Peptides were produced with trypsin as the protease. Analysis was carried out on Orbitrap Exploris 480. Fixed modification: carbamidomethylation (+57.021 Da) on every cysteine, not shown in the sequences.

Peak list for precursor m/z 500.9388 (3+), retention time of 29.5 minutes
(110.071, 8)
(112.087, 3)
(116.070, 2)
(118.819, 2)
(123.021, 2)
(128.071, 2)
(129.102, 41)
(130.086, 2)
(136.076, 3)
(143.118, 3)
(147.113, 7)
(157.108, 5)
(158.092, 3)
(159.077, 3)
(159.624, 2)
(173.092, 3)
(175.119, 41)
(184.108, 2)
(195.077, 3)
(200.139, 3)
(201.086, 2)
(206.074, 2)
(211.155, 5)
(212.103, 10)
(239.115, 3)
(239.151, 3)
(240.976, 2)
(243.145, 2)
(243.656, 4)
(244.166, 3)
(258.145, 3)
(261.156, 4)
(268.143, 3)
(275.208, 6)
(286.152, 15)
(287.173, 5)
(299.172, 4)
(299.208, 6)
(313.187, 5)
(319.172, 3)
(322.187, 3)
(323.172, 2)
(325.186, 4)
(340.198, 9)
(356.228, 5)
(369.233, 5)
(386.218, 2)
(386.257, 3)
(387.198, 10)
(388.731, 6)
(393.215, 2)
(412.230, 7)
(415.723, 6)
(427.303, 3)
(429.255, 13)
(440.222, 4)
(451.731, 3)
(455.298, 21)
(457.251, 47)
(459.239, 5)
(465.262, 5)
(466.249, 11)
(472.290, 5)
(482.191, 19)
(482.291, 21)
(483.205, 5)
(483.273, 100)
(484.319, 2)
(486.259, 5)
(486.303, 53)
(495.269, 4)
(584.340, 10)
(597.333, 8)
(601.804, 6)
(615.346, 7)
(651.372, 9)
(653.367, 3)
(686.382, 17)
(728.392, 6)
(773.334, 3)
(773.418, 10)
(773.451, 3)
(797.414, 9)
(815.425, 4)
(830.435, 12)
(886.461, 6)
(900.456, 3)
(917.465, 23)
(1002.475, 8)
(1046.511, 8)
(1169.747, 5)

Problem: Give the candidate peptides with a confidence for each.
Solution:
1) KAVGVESGSAEPNKK (secure)

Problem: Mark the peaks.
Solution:
ion	m/z
y1	147.11
y2	275.21
y4	486.30
y4²⁺	243.66
y5	615.35
y6	686.38
y7	773.42
y8	830.44
y8²⁺	415.72
y9	917.47
y9²⁺	459.24
y10	1046.51
y12²⁺	601.80
b2	200.14
b3	299.21
b4	356.23
b5	455.30
b6	584.34
b8	728.39
b9	815.43
b10	886.46
y1-H2O	129.10
y1-NH3	130.09
y5-H2O	597.33
y5-H2O²⁺	299.17
b7-H2O	653.37
b9-H2O	797.41
a5	427.30
internal PNK	340.20

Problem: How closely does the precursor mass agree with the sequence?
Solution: Error in ppm: +0.1 (calculated m/z 500.9387).

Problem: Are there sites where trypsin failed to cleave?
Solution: Yes, 2; the enzyme did not cut after K1 and K14.